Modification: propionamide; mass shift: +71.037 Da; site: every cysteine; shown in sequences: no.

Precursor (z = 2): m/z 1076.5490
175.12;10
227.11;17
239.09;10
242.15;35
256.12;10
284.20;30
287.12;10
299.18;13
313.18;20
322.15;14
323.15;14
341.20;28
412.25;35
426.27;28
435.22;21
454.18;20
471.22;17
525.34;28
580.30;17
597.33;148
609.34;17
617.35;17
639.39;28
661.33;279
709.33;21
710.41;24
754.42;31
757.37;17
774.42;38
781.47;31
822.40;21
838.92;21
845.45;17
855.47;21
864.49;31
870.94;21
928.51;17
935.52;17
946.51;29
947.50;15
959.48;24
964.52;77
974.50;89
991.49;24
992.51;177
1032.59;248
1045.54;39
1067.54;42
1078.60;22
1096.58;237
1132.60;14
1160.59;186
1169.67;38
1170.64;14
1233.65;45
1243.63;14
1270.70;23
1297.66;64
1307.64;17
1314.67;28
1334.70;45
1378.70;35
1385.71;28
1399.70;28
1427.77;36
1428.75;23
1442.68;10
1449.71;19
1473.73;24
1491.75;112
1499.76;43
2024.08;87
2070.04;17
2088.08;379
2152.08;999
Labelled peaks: y1 +R 175.12, y2 +M(+15.99) 322.15, y5 +PEL 661.33, y6 +I 774.42, y7 +A 845.45, y11 1297.66, y13++ +DT 757.37, y15++ +LN 870.94, y17++ +IQ 991.49, b3 +VAI 284.20, b4 +Q 412.25, b5 +L 525.34, b6 +N 639.39, b7 +D 754.42, b8 +T 855.47, b9 +H 992.51, b11 +PA 1160.59, b12 +M(+15.99) 1307.64, b13 +A 1378.70, b14 +I 1491.75, y9-H2O 1045.54, y10-CH4SO 1096.58, y11-CH4SO 1233.65, y12-CH4SO 1334.70, y13-CH4SO 1449.71, b9-H2O 974.50, b14-CH4SO 1427.77, b14-H2O 1473.73, a9 964.52, precursor-H2O++ 1067.54, precursor 2152.08, internal-AIQL 426.27, internal-QLND 471.22
Candidates:
#1 VAIQLNDTHPAM(+15.99)AIPELM(+15.99)R - 0.80
#2 VAIQLNDTHP(+15.99)AMAIPELM(+15.99)R - 0.20
Too few site-determining ions to place the modification firmly.

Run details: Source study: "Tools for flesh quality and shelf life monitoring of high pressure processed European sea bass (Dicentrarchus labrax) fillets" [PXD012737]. Taxonomy: Dicentrarchus labrax. The study tests how high pressure processing (600 MPa, 25 °C, 5 min) affects the quality and shelf life of European sea bass fillets stored at 2 °C, compared with unprocessed control fillets. Label-free SWATH-MS proteomics was run on pooled myofibrillar and sarcoplasmic protein extracts from control and processed fillets after short-term and long-term storage. Sample details: run type: pooled QC. Digestion of the proteins employed trypsin. The data come from TripleTOF 5600.